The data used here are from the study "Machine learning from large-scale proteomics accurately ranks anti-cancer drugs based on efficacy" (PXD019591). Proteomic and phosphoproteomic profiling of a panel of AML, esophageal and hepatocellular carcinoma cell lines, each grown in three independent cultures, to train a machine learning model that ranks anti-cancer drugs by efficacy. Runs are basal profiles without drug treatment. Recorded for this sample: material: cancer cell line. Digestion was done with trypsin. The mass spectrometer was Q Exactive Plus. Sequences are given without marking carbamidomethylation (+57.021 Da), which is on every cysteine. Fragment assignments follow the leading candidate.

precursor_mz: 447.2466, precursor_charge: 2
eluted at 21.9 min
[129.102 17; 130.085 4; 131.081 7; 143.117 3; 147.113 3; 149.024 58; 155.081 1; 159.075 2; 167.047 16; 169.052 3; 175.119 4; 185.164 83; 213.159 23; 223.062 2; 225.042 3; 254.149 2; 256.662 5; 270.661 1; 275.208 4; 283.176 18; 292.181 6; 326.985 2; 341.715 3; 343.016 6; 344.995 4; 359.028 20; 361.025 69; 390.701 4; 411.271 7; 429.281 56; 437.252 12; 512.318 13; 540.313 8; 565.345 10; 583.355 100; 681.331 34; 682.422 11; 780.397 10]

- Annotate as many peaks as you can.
  147.113 → y1+
275.208 → y2+
429.281 → y4+
681.331 → y6+
780.397 → y7+
390.701 → y7++
213.159 → b2+
129.102 → y1-H2O+
130.085 → y1-NH3+
411.271 → y4-H2O+
512.318 → y5-H3PO4+
256.662 → y5-H3PO4++
583.355 → y6-H3PO4+
292.181 → y6-H3PO4++
682.422 → y7-H3PO4+
341.715 → y7-H3PO4++
185.164 → a2+
155.081 → int. PG
283.176 → int. PGK

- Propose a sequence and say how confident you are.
  LVAT[+79.9663]PGKK
ID confidence: 0.99

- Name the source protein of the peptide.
  Nucleolin (NCL, P19338), residues 118 to 125.

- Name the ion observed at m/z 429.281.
  Peak at m/z 429.281, assigned y4+: the last 4 residues (PGKK), charge 1+.

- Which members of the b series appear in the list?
  b2.

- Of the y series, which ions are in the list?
  y1, y2, y4, y6 and y7.